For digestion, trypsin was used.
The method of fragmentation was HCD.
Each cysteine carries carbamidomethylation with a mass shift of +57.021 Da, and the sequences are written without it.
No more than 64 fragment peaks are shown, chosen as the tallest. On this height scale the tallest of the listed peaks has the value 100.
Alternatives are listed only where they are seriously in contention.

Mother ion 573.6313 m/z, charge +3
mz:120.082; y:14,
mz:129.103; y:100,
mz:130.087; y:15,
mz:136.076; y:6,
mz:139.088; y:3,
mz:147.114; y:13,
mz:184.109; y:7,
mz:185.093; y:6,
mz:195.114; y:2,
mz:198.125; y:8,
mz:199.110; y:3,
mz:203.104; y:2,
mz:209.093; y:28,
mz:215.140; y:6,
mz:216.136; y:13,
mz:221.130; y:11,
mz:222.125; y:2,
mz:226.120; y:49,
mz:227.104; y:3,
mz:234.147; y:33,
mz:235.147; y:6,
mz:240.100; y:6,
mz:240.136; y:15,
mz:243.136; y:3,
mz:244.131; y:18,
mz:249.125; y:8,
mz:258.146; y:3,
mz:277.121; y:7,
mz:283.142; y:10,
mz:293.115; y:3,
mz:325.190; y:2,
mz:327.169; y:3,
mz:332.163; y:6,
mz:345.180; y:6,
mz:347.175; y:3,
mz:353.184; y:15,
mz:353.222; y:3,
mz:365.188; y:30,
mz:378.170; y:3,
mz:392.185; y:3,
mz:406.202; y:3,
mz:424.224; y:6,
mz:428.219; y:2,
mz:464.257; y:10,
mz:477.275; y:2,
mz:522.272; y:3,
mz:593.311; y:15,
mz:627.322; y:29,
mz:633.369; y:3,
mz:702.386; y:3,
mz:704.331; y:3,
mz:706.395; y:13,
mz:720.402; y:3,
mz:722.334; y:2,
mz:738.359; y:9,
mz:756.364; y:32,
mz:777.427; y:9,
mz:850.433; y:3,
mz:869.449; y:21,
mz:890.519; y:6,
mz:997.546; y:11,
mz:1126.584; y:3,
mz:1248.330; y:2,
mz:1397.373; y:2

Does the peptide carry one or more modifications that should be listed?
None to report.

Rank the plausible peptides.
DKTTFEKLEYVMSK
P(correct): 99%

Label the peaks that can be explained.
{"imm. F": 120.082, "y1-H2O": 129.103, "y1-NH3": 130.087, "imm. Y": 136.076, "y1": 147.114, "int. TT-H2O": 185.093, "int. TT": 203.104, "int. LE-CO": 215.140, "a2": 216.136, "int. TF-CO": 221.130, "b2-H2O": 226.120, "b2-NH3": 227.104, "y2": 234.147, "int. EK-H2O": 240.136, "int. LE": 243.136, "b2": 244.131, "int. TF": 249.125, "int. EK": 258.146, "int. FE": 277.121, "int. EY": 293.115, "b3-H2O": 327.169, "b3": 345.180, "y3-H2O": 347.175, "y3": 365.188, "int. TFE": 378.170, "int. EYV": 392.185, "int. LEY": 406.202, "b4-H2O": 428.219, "y4": 464.257, "y5": 627.322, "b6-H2O": 704.331, "b6": 722.334, "y6-H2O": 738.359, "y6": 756.364, "b7": 850.433, "y7": 869.449, "y8": 997.546, "y9": 1126.584}

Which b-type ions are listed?
b2, b3, b6 and b7.